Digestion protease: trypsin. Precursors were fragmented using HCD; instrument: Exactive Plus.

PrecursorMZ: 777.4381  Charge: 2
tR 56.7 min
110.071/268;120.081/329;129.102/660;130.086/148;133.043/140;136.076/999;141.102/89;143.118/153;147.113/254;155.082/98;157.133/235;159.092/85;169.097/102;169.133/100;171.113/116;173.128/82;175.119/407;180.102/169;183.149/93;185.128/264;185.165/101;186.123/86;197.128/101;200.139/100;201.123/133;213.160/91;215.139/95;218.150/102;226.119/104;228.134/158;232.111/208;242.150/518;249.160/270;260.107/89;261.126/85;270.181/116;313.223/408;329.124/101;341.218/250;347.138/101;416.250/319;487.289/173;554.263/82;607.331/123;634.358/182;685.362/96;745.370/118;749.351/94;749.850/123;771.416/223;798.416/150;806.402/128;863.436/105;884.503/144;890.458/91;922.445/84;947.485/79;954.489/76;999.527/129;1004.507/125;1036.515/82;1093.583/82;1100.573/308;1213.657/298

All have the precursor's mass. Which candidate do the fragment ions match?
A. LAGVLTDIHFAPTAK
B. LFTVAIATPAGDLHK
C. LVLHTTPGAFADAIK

Answer: A
Matching b and y ions: 14 for A, 2 for B and 2 for C.

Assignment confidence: near certain, 99%
Marked peaks:
ion	m/z
imm H	110.071
imm F	120.081
y1-H2O	129.102
y1-NH3	130.086
y1	147.113
a2	157.133
b2	185.128
y2-H2O	200.139
y2-NH3	201.123
y2	218.150
int(AGV)	228.134
b3	242.150
int(GVL)	270.181
a4	313.223
b4	341.218
y4	416.250
y5	487.289
y11 2+	607.331
y6	634.358
y7	771.416
y8	884.503
y9	999.527
y10	1100.573
y11	1213.657